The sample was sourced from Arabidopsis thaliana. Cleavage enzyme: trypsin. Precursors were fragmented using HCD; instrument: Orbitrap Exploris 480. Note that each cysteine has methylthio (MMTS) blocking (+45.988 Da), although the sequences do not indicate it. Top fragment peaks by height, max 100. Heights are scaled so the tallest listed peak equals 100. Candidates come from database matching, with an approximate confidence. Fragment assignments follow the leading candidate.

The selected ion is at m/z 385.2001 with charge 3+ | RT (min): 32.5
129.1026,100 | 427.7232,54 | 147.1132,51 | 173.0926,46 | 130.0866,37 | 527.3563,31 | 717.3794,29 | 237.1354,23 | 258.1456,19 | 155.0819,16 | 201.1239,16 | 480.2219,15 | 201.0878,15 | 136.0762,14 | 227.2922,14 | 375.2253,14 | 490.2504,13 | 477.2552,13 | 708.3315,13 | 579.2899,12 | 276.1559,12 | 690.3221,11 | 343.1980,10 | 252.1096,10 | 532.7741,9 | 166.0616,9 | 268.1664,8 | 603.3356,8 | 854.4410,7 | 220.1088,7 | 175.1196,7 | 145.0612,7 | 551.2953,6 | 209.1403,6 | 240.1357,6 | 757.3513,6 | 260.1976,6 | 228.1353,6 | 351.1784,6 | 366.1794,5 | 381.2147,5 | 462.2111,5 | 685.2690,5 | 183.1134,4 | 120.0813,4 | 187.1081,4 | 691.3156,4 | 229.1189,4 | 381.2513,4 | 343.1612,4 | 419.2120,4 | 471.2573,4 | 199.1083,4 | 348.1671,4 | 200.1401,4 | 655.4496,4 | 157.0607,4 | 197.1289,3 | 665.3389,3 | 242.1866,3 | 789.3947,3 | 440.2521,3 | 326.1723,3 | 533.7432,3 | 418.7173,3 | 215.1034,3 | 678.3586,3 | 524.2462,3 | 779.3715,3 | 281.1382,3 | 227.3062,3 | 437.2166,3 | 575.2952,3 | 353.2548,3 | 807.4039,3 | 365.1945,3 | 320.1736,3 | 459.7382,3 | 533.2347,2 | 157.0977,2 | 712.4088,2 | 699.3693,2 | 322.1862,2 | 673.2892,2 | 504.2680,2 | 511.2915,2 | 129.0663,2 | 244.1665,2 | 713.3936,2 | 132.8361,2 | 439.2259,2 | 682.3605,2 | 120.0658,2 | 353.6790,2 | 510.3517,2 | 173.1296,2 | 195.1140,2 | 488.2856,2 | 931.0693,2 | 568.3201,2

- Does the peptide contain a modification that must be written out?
  No, there is none to report.

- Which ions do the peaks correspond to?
  147.11 y1, 276.16 y2, 375.23 y3, 490.25 y4, 603.34 y5, 717.38 y6, 854.44 y7, 427.72 y7 2+, 477.26 y8 2+, 201.09 b2, 437.22 b4, 779.37 b7, 129.10 y1-H2O, 130.09 y1-NH3, 258.15 y2-H2O, 699.37 y6-H2O, 418.72 y7-H2O 2+, 532.77 y9-H2O 2+, 173.09 a2, 343.16 int NLD, 348.17 int EVH-H2O, 351.18 int VHN, 365.19 int HNL, 366.18 int EVH, 480.22 int EVHN

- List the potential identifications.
  AEVHNLDVEK
Probability correct: 0.99